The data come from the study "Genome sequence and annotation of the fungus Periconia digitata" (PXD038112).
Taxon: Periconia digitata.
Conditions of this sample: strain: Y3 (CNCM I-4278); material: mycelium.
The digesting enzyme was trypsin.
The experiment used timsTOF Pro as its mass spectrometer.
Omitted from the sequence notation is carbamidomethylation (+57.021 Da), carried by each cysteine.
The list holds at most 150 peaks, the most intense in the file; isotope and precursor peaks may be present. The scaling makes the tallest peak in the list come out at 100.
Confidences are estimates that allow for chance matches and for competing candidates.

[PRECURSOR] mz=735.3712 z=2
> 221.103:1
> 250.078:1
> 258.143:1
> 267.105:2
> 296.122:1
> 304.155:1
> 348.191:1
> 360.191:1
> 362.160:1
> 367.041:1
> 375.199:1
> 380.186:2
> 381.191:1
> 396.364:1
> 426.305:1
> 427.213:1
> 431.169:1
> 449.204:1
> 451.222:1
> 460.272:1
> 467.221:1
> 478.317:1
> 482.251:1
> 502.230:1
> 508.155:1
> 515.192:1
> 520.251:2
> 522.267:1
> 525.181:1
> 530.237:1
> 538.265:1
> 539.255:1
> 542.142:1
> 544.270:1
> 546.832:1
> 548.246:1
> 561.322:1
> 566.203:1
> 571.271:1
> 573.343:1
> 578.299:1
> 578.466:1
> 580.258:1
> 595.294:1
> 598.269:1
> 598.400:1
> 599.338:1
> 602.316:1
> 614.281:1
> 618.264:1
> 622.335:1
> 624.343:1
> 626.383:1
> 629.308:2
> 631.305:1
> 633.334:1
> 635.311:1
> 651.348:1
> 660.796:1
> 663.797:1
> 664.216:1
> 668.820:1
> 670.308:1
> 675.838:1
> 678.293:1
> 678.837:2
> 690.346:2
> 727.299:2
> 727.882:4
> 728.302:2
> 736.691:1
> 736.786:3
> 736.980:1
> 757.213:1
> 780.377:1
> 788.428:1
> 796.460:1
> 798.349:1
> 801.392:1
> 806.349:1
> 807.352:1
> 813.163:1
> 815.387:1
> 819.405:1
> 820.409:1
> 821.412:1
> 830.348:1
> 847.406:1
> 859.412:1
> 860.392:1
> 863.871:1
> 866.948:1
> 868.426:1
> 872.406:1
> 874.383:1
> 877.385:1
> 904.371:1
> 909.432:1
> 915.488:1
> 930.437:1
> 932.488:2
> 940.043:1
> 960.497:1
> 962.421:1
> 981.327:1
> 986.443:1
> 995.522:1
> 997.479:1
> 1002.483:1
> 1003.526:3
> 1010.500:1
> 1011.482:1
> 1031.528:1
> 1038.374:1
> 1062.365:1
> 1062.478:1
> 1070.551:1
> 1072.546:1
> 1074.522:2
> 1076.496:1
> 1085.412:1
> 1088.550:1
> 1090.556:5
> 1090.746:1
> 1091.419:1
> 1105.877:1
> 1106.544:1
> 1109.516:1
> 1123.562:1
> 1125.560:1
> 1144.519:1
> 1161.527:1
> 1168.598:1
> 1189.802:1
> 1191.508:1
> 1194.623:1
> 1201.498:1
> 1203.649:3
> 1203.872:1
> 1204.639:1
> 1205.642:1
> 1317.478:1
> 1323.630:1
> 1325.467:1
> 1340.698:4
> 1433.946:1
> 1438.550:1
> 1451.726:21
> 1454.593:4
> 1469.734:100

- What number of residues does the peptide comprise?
  13 residues.

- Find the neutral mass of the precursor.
  1468.728 Da, calculated as (m/z − 1.00728) × 2.

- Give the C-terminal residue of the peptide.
  The residue is lysine (K).

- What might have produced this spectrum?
  EHLSALEETLAEK
Assignment confidence: almost certain, 99%

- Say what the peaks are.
  1469.73 (precursor+), 1090.56 (y10+), 1340.70 (y12+), 1203.65 (y11+), 1003.53 (y9+), 932.49 (y8+), 520.25 (b5-H2O+), 267.11 (b2+), 819.41 (y7+), 561.32 (y5+), 651.35 (b6+), 909.43 (b8+), 780.38 (b7+), 1123.56 (b10+), 467.22 (b4+), 633.33 (b6-H2O+), 1072.55 (y10-H2O+), 820.41 (y7+ iso1), 801.39 (y7-H2O+), 460.27 (y4+), 258.14 (y2-H2O+), 1323.63 (b12+), 821.41 (y7+ iso2)